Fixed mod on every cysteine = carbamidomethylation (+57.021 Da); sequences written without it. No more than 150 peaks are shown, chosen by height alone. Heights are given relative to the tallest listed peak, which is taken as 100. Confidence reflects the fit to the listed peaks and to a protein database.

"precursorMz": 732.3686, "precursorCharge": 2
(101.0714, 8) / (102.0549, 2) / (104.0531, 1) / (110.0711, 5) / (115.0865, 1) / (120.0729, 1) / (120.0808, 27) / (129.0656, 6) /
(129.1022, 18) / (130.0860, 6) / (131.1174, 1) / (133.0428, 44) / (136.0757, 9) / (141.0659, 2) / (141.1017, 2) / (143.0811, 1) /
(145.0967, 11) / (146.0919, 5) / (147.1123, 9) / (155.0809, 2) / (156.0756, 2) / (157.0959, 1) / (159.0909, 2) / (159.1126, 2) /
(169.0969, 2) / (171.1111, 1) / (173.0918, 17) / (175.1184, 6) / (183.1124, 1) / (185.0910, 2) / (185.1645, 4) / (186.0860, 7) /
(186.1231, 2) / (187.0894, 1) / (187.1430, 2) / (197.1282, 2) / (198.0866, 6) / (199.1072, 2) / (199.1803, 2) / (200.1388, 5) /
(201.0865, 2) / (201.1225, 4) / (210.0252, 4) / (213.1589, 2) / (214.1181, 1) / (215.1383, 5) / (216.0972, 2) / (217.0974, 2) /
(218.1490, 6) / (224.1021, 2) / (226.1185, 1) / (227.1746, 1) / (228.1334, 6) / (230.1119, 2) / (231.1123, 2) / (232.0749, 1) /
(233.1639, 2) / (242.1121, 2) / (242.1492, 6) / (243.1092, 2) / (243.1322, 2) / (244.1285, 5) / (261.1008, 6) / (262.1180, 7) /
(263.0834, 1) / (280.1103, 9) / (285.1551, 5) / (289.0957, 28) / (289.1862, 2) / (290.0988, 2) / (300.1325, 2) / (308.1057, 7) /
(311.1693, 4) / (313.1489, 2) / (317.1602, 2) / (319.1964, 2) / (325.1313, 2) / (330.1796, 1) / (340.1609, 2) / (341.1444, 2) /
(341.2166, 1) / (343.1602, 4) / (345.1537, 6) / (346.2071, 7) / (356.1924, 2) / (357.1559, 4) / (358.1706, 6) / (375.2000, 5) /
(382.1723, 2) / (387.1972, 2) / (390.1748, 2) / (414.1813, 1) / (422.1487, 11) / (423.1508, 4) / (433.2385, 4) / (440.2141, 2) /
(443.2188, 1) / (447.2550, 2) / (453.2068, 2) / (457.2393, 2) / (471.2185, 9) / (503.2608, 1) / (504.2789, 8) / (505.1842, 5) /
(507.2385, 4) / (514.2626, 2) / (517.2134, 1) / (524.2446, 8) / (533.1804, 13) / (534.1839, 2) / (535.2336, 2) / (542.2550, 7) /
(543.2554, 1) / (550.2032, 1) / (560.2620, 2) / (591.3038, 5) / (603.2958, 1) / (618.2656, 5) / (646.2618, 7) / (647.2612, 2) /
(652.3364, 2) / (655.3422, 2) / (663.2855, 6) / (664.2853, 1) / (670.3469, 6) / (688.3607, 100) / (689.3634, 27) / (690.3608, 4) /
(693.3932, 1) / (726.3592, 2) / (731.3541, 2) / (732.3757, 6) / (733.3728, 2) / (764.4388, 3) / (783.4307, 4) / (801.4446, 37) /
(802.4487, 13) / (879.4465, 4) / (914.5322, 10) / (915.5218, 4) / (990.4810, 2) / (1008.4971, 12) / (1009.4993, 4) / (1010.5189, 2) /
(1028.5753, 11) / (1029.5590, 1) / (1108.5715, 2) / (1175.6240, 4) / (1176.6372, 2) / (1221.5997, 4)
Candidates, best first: {"GACFNIIPSGTGAAK": "99%"}
Chemical formula: C63H102N18O20S; Theoretical neutral mass: 1462.7238 Da; Error: -0.8 ppm; Backbone bonds with an ion: 13 of 14; Protein match: Glyceraldehyde-3-phosphate dehydrogenase (PANT1444_LOCUS2241, A0A7S0E1T7); Stretches of unproven order: G1-A2
Peak labels: y8 at 688.3607, C(cam) immonium at 133.0428, y9 at 801.4446, b3 at 289.0957, y8 isotope at 689.3634, F immonium at 120.0808, y1-H2O at 129.1022, b5-NH3 at 533.1804, y9 isotope at 802.4487, y11 at 1028.5753, int(CFN) at 422.1487, y10 at 914.5322, y1 at 147.1123, int(CF-CO) at 280.1103, int(PSGTGA) at 471.2185, y6 at 504.2789, a2 at 101.0714, int(CF) at 308.1057, y4 at 346.2071, b6-NH3 at 646.2618, int(FN) at 262.1180, int(GTG-H2O) at 198.0866, b6 at 663.2855, int(NI) at 228.1334, y1-NH3 at 130.0860, y2 at 218.1490, y8-H2O at 670.3469, a3 at 261.1008, b2 at 129.0656, y7 at 591.3038, y2-H2O at 200.1388, int(FNI) at 375.2000, y9-H2O at 783.4307, int(CFN) isotope at 423.1508, y8 2nd isotope at 690.3608, y2-NH3 at 201.1225, int(PSGT) at 343.1602, y5 at 447.2550, int(CFNI) at 535.2336, int(PSG) at 242.1121, int(GTG) at 216.0972, b3 isotope at 290.0988, b6-NH3 isotope at 647.2612, int(II-CO) at 199.1803, y3 at 289.1862, int(PSG-H2O) at 224.1021, int(PS) at 185.0910, int(TGA) at 230.1119, b5-NH3 isotope at 534.1839, int(AA-CO) at 115.0865, b5 at 550.2032, b6 isotope at 664.2853, int(NII) at 341.2166, int(PS-CO) at 157.0959, int(AC) at 232.0749, int(AA) at 143.0811, int(II) at 227.1746
Likely also present: TAANVEDAFINTAK, 2+, precursor 732.87. Ions: b2 at 173.0918, b3 at 244.1285, y3 at 319.1964, b4 at 358.1706, y4 at 433.2385, b5 at 457.2393, y6 at 693.3932, y9 at 1008.4971, y11 at 1221.5997

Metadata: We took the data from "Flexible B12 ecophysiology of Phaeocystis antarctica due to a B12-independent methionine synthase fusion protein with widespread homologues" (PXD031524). Sample source (organism): Phaeocystis antarctica. Enzyme: trypsin. MS instrument: Q Exactive.